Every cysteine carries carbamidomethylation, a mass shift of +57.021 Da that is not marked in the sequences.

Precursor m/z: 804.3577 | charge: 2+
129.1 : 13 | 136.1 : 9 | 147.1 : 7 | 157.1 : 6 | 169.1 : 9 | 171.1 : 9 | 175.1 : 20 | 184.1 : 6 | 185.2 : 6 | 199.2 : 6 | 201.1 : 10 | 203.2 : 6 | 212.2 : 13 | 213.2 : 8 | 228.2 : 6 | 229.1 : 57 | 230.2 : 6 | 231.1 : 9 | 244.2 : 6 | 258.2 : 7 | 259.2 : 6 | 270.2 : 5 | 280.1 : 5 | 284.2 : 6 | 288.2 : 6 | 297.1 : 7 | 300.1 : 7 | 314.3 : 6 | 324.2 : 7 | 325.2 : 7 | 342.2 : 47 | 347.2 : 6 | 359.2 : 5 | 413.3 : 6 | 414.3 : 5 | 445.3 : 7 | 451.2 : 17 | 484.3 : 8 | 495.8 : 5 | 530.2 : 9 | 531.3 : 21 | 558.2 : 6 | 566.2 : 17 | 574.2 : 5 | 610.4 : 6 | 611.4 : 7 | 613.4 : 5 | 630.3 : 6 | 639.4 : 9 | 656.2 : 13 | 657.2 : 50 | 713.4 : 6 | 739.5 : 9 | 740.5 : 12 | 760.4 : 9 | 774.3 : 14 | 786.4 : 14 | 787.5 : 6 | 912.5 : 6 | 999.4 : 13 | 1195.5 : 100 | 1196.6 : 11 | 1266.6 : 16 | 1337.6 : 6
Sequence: NNLAPVSACDDFER
ID confidence: 0.99
Elemental formula: C66H102N20O25S
Precursor error: -2.3 ppm
Intensity explained: 47%
Cleavages seen: 8 of 13
From protein: Arrestin domain-containing protein 3 (ARRDC3, Q96B67)
Residues the ladder does not order: P5-V6, A8-D10, F12-E13
Fragment assignments: {"157.1": "y1-H2O", "175.1": "y1", "201.1": "a2", "212.2": "b2-NH3", "229.1": "b2", "314.3": "a3", "324.2": "b3-H2O", "325.2": "b3-NH3", "342.2": "b3", "413.3": "b4", "451.2": "y3", "566.2": "y4", "912.5": "y7", "999.4": "y8", "1195.5": "y10", "1196.6": "y10 M+1", "1266.6": "y11"}

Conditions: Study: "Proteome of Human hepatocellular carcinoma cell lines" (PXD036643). The sample comes from Homo sapiens. Conditions of this sample: run type: fraction series; strain: HCCLM3; material: cultured cells; health: hepatocellular carcinoma; medium: DMEM with 10% fetal bovine serum; extract: whole-cell lysate tryptic peptides, high-pH reversed-phase fractionated; fraction: 1. Proteolytic enzyme: trypsin. Setup: Q Exactive HF, HCD. Low-resolution MS/MS; allow 0.5 m/z on fragment masses.